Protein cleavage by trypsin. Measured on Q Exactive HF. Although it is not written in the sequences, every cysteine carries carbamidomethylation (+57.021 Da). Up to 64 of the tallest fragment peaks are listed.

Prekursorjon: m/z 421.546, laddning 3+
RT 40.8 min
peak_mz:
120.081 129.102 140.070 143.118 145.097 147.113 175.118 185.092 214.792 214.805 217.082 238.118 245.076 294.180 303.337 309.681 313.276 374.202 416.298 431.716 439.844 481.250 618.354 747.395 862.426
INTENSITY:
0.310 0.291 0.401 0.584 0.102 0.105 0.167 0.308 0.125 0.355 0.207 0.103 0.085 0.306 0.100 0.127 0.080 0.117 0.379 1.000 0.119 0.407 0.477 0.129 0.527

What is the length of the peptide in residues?
Number of residues: 11.

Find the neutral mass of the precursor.
The value is 1261.616 Da, the product of (m/z − 1.00728) and 3.

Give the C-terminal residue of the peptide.
That is arginine (R).

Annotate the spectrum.
- y1, 175.12
- y3, 416.30
- y5, 618.35
- y5 2+, 309.68
- y6, 747.40
- y6 2+, 374.20
- y7, 862.43
- y7 2+, 431.72
- y8 2+, 481.25
- ES internal, 217.08
- DE internal, 245.08

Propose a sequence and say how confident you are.
ETAVDESDKIR
Confidence in the match: very strong
Next best: none close

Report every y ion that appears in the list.
y1, y3, y5, y6, y7 and y8.

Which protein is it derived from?
Carbonic anhydrase 2 (CA2, A0A2B4RT58), residues 190 to 200.

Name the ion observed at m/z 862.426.
The peak at m/z 862.426 is the ion y7, which here means the last 7 residues (DESDKIR), charge 1+.